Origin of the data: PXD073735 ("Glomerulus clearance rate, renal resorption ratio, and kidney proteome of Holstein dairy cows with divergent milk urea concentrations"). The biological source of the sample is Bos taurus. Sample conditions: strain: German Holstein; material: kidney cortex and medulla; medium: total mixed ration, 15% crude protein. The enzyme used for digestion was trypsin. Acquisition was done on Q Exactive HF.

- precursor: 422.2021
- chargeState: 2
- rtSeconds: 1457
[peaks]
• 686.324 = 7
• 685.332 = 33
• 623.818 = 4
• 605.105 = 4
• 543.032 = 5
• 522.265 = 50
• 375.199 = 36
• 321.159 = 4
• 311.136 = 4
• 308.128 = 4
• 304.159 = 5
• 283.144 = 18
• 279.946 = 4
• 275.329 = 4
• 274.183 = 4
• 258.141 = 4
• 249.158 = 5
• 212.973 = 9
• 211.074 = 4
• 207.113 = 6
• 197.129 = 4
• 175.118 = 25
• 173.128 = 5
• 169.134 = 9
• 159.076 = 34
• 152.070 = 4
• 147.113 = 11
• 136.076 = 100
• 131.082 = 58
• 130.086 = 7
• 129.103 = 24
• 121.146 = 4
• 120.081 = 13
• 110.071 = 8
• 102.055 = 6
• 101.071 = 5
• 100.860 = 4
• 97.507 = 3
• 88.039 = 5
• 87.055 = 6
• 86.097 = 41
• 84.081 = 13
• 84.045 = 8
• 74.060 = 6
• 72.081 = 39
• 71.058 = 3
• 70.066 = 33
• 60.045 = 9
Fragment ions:
| m/z | ion |
|---|---|
| 60.05 | a1 |
| 84.05 | imm E-H2O |
| 102.06 | imm E |
| 120.08 | imm F |
| 131.08 | a2 |
| 136.08 | imm Y |
| 159.08 | b2 |
| 175.12 | y1 |
| 304.16 | y2 |
| 375.20 | y3 |
| 522.27 | y4 |
| 685.33 | y5 |
Peptide: SAYFAER
Match probability: 99%
PTMs: none; Chemical formula: C38H54N10O12; Calculated mass: 842.3923 Da; Mass error: -3.1 ppm; Matched intensity: 54%; Organism: Bos taurus; Neutral mass: 842.390 Da